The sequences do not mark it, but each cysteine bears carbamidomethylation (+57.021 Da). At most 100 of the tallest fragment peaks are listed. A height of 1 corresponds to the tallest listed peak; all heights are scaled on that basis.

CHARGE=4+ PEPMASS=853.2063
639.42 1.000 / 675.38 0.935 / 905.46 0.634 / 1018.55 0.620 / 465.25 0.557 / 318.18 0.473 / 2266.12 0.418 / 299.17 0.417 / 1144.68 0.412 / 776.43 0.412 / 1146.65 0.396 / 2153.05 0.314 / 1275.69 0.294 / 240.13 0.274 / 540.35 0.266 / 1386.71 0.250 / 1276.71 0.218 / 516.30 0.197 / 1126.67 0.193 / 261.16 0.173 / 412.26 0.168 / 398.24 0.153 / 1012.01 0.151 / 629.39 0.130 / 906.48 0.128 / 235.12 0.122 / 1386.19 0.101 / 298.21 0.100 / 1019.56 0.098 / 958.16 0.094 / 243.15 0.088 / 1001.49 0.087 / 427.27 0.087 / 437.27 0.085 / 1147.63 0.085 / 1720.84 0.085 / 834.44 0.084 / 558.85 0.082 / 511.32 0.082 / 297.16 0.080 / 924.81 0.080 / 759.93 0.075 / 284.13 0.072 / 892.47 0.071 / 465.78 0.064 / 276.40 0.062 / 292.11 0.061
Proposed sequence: KNAIIVPHGTLISQMSSDEIEKIETPIFGNK (confidence 0.99)
Modified residues: none
Calculated mass: 3408.7963 Da
Mass error: -0.1 ppm
Explained intensity: 81%
Bond coverage: 18 of 30
Taxon: Nitrososphaera viennensis
Measured neutral mass: 3408.796 Da
Order not shown by the fragments: K1-N2, A3-I4, P7-H8, S13-I20, P26-I27, N30-K31
Fragment assignments: y2 (261.16); y3 (318.18); y4 (465.25); y6 (675.38); y7 (776.43); y8 (905.46); y9 (1018.55); y10 (1146.65); y11 (1275.69); y19 (2153.05); y20 (2266.12); y25++ (1386.19); b2 (243.15); b4 (427.27); b5 (540.35); b6 (639.42); b8++ (437.27); b9++ (465.78); b10++ (516.30); b11 (1144.68); b12++ (629.39); b3-NH3 (297.16); b11-H2O (1126.67); internal-PH (235.12); internal-AII (298.21); internal-NAI (299.17); internal-NAII (412.26); y25++ 13C (1386.71)

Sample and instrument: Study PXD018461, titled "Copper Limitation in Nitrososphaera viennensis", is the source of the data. Origin (species): Nitrososphaera viennensis EN76. Sample details: strain: EN76; material: cells; treatment: copper limitation (TETA chelator); time: 13 days; extract: TRIzol protein extract. For digestion, trypsin was used. Mass spectrometer: Q Exactive Plus. The peak lists were processed by MaxQuant, which moves fragments of known charge to their 1+ m/z.